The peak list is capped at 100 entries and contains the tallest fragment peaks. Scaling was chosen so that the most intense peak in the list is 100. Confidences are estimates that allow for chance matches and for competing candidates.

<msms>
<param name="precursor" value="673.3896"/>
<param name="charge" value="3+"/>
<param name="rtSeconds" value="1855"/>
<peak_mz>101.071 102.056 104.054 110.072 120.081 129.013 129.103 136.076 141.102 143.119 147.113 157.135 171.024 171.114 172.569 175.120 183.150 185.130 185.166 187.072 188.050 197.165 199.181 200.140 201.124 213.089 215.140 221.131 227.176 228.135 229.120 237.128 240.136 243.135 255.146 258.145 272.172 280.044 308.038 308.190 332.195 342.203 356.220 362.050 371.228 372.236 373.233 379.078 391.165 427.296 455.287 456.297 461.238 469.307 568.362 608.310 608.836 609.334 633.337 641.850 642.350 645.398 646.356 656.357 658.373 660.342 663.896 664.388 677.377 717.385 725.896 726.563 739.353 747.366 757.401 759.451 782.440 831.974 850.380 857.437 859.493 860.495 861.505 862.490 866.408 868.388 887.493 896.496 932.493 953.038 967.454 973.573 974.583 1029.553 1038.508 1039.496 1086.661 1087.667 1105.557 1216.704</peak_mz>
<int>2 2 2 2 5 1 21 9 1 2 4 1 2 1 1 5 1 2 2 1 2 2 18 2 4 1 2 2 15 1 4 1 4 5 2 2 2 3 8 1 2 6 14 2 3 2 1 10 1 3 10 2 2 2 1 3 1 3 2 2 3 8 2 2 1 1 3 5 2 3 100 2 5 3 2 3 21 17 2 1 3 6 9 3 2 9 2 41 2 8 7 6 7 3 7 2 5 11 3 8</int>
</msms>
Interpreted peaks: {"175.120": "y1 +R", "272.172": "y2 +P", "932.493": "y8", "1029.553": "y9 +P", "641.850": "y11²⁺ +PR", "677.377": "y12²⁺ +A", "725.896": "y13²⁺ +P", "782.440": "y14²⁺ +I", "831.974": "y15²⁺ +V", "896.496": "y16²⁺ +E", "953.038": "y17²⁺ +L", "227.176": "b2 +IL", "356.220": "b3 +E", "455.287": "b4 +V", "1086.661": "b10", "255.146": "y2-NH3", "633.337": "y11-NH3²⁺", "717.385": "y13-NH3²⁺", "887.493": "y16-H2O²⁺", "199.181": "a2", "427.296": "a4", "201.124": "internal LS", "215.140": "internal LE-CO", "229.120": "internal EV", "243.135": "internal LE", "342.203": "internal LEV", "102.056": "E immonium", "136.076": "Y immonium", "642.350": "y11²⁺ M+1"}
Proposed peptides:
* ILEVIPAPRPELSPYAPR	0.99
PTMs: none
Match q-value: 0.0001
From protein: Polyribonucleotide nucleotidyltransferase (pnp, A0A1M6B5I4)
Protein positions: 548-565
Measured neutral mass: 2017.147 Da
Order not fixed by the main ion series: P8-R9, E11-A16

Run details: The sample is from Desulfofundulus sp. TPOSR. Conditions of this sample: strain: TPOSR (DSM 110707); genome: GCF_011393055.1; material: cells; treatment: lactate (20 mM) as electron donor; time: mid-exponential phase. The protease here was trypsin. Note that the data were acquired on Orbitrap Exploris 480 with HCD fragmentation.